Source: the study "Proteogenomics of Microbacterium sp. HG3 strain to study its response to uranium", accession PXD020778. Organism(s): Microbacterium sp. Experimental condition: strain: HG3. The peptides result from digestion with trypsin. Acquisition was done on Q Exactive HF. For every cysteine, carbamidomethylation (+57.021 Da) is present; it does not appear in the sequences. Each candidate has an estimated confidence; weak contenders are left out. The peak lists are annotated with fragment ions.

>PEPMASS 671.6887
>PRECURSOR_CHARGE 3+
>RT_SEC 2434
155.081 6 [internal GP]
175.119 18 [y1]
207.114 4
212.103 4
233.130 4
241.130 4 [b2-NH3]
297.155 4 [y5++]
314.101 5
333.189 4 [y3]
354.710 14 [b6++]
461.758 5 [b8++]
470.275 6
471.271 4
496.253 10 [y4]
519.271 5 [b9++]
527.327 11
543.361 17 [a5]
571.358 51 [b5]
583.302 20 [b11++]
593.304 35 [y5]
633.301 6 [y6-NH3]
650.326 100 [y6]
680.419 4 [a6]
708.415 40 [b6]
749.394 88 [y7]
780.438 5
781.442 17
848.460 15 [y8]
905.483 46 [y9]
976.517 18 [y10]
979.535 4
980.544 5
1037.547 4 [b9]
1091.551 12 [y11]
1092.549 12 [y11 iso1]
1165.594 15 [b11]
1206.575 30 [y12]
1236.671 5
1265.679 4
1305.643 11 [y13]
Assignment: TRVTLHVDDAGVVGPYASR (secure)
Mods: none
Theoretical neutral mass: 2012.0439 Da
Error: +0.2 ppm
Explained intensity: 88%
Cleavages seen: 13 of 18
Observed mass: 2012.044 Da
Residues the ladder does not order: T1-L5, A17-S18